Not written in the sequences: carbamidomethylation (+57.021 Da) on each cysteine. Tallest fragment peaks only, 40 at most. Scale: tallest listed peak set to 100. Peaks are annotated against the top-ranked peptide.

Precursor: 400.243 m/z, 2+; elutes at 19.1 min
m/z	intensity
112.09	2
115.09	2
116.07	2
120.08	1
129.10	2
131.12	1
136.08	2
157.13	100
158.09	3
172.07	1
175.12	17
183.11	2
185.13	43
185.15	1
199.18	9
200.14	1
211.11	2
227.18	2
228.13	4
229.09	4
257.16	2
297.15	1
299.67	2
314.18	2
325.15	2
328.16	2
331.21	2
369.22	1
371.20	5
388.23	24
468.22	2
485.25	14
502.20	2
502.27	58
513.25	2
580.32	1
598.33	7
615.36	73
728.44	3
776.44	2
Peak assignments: 112.09 (imm R-NH3) | 157.13 (a2) | 158.09 (y1-NH3) | 172.07 (internal NG) | 175.12 (y1) | 185.13 (b2) | 199.18 (internal LL-CO) | 200.14 (internal LN-CO) | 227.18 (internal LL) | 228.13 (internal LN) | 229.09 (internal NGG) | 257.16 (y2-NH3) | 299.67 (y6-NH3²⁺) | 314.18 (y3-NH3) | 328.16 (internal NGGV) | 331.21 (y3) | 371.20 (y4-NH3) | 388.23 (y4) | 485.25 (y5-NH3) | 502.27 (y5) | 598.33 (y6-NH3) | 615.36 (y6) | 728.44 (y7)
Proposed peptides:
1) ALLNGGVR [confident, 99%]
Modifications: none
Molecular formula: C34H62N12O10
Intensity explained: 93%

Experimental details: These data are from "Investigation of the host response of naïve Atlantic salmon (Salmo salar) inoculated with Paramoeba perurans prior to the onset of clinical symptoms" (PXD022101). The specimen is from Salmo salar. The sample: material: blood serum. The digesting enzyme was trypsin. Mass spectrometer: Q Exactive. Fragmentation method: HCD.